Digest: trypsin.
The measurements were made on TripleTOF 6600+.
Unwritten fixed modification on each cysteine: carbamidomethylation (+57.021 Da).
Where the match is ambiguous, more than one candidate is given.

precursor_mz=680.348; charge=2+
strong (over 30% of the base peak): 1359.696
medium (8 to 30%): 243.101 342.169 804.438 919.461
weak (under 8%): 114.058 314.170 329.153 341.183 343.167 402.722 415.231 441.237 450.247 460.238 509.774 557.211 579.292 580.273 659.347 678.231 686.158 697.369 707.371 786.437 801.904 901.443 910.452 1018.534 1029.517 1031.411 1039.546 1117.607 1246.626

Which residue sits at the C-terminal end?
R = arginine.

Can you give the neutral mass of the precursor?
Subtract 1.00728 from the m/z and multiply the result by 2: 1358.681 Da.

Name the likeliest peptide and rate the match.
[Acetyl]-AEVVDPKEQFR - 0.99

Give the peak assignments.
243.101 b2, 314.170 a3, 341.183 internal DPK, 342.169 b3, 402.722 y6(2+), 441.237 b4, 450.247 y3, 460.238 y7(2+), 509.774 y8(2+), 579.292 y4, 707.371 y5, 786.437 y6-H2O, 804.438 y6, 901.443 y7-H2O, 910.452 b8, 919.461 y7, 1018.534 y8, 1117.607 y9, 1246.626 y10, 1359.696 parent

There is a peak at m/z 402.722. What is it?
The m/z 402.722 peak is y6(2+), meaning the last 6 residues (PKEQFR), charge 2+.

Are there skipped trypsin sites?
1 skipped, after K7.